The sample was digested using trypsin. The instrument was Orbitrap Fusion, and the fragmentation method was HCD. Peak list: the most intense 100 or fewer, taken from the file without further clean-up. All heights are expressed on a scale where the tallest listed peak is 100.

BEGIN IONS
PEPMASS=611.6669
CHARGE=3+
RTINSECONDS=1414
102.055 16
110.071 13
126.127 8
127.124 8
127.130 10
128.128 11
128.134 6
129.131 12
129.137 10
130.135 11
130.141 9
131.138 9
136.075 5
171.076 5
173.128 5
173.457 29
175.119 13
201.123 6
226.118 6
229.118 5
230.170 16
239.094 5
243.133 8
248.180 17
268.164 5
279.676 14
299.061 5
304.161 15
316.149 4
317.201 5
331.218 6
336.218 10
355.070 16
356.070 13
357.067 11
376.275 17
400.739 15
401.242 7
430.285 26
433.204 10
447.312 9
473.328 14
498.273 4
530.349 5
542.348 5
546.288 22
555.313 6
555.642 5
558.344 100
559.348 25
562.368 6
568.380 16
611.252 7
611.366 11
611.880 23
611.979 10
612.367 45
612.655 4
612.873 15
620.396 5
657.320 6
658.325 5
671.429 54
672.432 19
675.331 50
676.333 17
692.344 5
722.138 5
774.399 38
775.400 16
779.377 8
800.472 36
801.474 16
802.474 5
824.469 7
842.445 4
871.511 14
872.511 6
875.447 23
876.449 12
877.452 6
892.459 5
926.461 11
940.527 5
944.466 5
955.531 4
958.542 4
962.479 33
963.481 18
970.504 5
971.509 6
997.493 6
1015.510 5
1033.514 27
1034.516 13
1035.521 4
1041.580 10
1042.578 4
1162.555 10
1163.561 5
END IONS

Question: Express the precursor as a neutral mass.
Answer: 1831.979 Da, calculated as (m/z − 1.00728) × 3.

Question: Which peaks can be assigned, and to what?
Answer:
102.06,immonium E
126.13,tag reporter
127.12,tag reporter
127.13,tag reporter
128.13,tag reporter
128.13,tag reporter
129.13,tag reporter
129.14,tag reporter
130.14,tag reporter
130.14,tag reporter
131.14,tag reporter
173.13,internal-TV-CO
175.12,y1
201.12,internal-TV
229.12,internal-VE
230.17,whole tag
243.13,internal-IE
304.16,y2
331.22,b1
430.29,b2
433.20,y3
530.35,a3
546.29,y4
558.34,b3
559.35,b3+i
657.32,y5-H2O
658.33,y5-H2O+i
671.43,b4
672.43,b4+i
675.33,y5
676.33,y5+i
774.40,y6
775.40,y6+i
800.47,b5
801.47,b5+i
802.47,b5+2i
871.51,b6
872.51,b6+i
875.45,y7
876.45,y7+i
877.45,y7+2i
940.53,b7-H2O
944.47,y8-H2O
958.54,b7
962.48,y8
963.48,y8+i
1015.51,y9-H2O
1033.51,y9
1034.52,y9+i
1035.52,y9+2i
1041.58,b8-H2O
1042.58,b8-H2O+i
1162.56,y10
1163.56,y10+i

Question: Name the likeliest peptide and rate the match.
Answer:
#1 [TMT6plex]-TVQIEASTVEIEER [almost certain]

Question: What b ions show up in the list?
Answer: b1, b2, b3, b4, b5, b6 and b7.

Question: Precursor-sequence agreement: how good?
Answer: We calculate m/z 611.6649, so the error is +3.2 ppm.